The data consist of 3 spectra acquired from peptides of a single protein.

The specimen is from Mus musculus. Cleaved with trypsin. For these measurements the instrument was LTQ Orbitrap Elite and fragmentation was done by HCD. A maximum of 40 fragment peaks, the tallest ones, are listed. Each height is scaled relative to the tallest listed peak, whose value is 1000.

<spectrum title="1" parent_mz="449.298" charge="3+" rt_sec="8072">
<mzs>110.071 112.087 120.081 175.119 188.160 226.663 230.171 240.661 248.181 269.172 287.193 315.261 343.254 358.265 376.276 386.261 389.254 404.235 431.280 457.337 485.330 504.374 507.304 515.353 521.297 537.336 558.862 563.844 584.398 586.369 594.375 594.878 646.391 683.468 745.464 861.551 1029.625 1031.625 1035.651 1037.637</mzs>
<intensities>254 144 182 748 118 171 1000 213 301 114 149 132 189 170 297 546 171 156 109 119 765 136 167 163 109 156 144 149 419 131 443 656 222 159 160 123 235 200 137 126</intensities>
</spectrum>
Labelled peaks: y1 at 175.12, y5 at 861.55, y5^2+ at 431.28, b1 at 287.19, b2 at 386.26, b3 at 485.33, b4 at 584.40, b5 at 683.47, y2-17 at 515.35, y3-17 at 646.39, y4-17 at 745.46, a2 at 358.27, a3 at 457.34, imm(R-17) at 112.09, intact tag at 230.17
Candidate: [TMT6plex]-GVVVVMK[TMT6plex]R 0.99

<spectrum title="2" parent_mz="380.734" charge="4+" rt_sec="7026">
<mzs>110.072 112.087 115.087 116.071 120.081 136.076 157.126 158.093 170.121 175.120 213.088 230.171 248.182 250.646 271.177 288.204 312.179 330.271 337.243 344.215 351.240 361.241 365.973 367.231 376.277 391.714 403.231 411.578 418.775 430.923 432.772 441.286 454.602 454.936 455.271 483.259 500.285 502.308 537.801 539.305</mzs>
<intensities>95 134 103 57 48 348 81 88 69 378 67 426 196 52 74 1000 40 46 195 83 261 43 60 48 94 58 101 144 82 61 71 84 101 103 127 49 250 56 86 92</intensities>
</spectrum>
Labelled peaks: y1 at 175.12, y2 at 288.20, y3 at 403.23, y4 at 500.29, y4^2+ at 250.65, b1 at 344.22, b2^2+ at 351.24, b3^2+ at 432.77, b6^3+ at 411.58, y1-17 at 158.09, y2-17 at 271.18, y4-17 at 483.26, b4-17^2+ at 502.31, internal-PD at 213.09, imm(R-17) at 112.09, imm(Y) at 136.08, intact tag at 230.17
Candidate: [TMT6plex]-NK[TMT6plex]YRPDLR 0.99

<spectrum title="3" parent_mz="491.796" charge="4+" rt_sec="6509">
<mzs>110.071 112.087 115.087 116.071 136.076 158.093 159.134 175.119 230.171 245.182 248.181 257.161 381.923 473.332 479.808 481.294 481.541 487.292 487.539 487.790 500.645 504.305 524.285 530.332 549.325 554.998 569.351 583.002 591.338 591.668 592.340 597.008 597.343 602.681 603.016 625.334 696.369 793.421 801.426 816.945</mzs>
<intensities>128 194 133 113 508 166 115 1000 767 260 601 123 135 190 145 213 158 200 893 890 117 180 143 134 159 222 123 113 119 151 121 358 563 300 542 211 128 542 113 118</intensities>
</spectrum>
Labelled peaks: y1 at 175.12, y4 at 524.29, y5 at 625.33, y6 at 696.37, y7 at 793.42, b3 at 530.33, y1-17 at 158.09, y2-17 at 257.16, precursor-18^4+ at 487.29, precursor-17^4+ at 487.54, imm(R-17) at 112.09, imm(Y) at 136.08, intact tag at 230.17, precursor-17^4+ isotope at 487.79
Candidate: [TMT6plex]-RSGQRK[TMT6plex]PATSYVR 0.99

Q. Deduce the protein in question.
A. Large ribosomal subunit protein eL28 (Rpl28, P41105).

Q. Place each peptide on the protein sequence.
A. GVVVVMKR (59-66), RSGQRKPATSYVR (67-79), NKYRPDLR (100-107).

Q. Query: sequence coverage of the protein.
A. 29 of 137 residues, which is 21%.